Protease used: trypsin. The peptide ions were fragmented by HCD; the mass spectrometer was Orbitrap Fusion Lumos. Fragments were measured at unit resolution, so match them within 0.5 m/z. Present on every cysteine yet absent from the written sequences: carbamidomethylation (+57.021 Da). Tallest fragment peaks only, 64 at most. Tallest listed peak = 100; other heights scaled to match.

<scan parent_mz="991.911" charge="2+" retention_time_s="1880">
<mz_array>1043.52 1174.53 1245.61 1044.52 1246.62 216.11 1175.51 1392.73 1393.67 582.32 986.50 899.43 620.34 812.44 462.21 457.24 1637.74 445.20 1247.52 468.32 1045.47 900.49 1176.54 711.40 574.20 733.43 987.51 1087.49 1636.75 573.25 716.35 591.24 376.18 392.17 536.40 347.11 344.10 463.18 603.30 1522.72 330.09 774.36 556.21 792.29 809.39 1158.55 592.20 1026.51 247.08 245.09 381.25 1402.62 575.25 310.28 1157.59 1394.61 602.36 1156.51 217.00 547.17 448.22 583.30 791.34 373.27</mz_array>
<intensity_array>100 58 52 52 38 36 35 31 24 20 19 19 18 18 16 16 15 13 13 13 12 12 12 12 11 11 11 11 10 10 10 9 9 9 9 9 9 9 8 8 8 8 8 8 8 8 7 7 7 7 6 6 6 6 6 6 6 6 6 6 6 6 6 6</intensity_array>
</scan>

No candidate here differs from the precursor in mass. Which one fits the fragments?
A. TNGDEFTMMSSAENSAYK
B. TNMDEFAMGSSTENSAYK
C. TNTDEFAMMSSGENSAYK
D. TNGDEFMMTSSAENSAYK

B
Tally of matched b and y ions: 8 for A, 18 for B, 7 for C and 7 for D.

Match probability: 0.99
Peak labels: 1043.52: y10, 1174.53: y11, 1245.61: y12, 1044.52: y10+i, 1246.62: y12+i, 216.11: b2, 1175.51: y11+i, 1392.73: y13, 1393.67: y13+i, 582.32: y5, 986.50: y9, 899.43: y8, 812.44: y7, 462.21: b4, 445.20: b4-17, 468.32: y4, 900.49: y8+i, 711.40: y6, 574.20: b5-17, 987.51: y9+i, 1636.75: y15, 573.25: b5-18, 591.24: b5, 347.11: b3, 330.09: b3-17, 792.29: b7-17, 809.39: b7, 1026.51: y10-17, 381.25: y3, 310.28: y2, 1157.59: y11-17, 1156.51: y11-18, 583.30: y5+i, 791.34: b7-18